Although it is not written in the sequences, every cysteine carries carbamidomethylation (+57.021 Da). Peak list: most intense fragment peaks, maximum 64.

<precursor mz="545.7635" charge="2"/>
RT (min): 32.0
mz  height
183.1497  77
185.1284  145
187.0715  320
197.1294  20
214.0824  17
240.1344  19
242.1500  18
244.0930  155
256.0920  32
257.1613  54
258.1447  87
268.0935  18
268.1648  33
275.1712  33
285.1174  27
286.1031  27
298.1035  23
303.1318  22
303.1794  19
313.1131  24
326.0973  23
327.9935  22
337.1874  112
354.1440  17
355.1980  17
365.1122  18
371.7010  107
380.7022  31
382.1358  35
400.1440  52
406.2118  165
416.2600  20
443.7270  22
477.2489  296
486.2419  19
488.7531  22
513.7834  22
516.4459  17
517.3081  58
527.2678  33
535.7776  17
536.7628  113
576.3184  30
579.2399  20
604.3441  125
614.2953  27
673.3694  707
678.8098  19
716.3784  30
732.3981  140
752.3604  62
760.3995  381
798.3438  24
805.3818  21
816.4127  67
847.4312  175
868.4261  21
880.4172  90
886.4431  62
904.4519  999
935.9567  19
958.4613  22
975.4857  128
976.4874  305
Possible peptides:
#1 GQ(+0.98)GSSPVAMQK (prob. 99%)
Formula: C44H75N13O17S
Monoisotopic mass: 1089.5125 Da
Source protein: Vinculin (VCL, P18206)
Organism: Homo sapiens
Explained peaks: 904.4519: y9+ | 673.3694: y6+ | 760.3995: y7+ | 187.0715: b2+ | 477.2489: y4+ | 847.4312: y8+ | 406.2118: y3+ | 244.0930: b3+ | 536.7628: p-H2O++ | 337.1874: y6++ | 371.7010: y7-H2O++ | 258.1447: y2-NH3+ | 886.4431: y9-H2O+ | 257.1613: y2-H2O+ | 400.1440: b5-H2O+ | 275.1712: y2+ | 268.1648: internal PVA | 527.2678: internal PVAMQ | 380.7022: y7++ | 576.3184: y5+ | 313.1131: b4-H2O+ | 798.3438: b9-H2O+ | 443.7270: y9-H2O++ | 197.1294: internal PV | 355.1980: internal SPVA

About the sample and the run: organism=Homo sapiens. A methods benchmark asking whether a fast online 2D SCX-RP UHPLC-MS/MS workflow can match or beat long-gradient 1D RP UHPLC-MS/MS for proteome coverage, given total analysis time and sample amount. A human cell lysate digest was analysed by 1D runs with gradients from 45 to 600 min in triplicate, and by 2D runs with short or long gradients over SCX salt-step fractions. The sample: run type: fraction series; material: cell lysate tryptic digest; method: 2D SCX-RP UHPLC-MS/MS, long gradients; fraction: SCX 20 mM salt step. Protease: trypsin. Ions fragmented via HCD.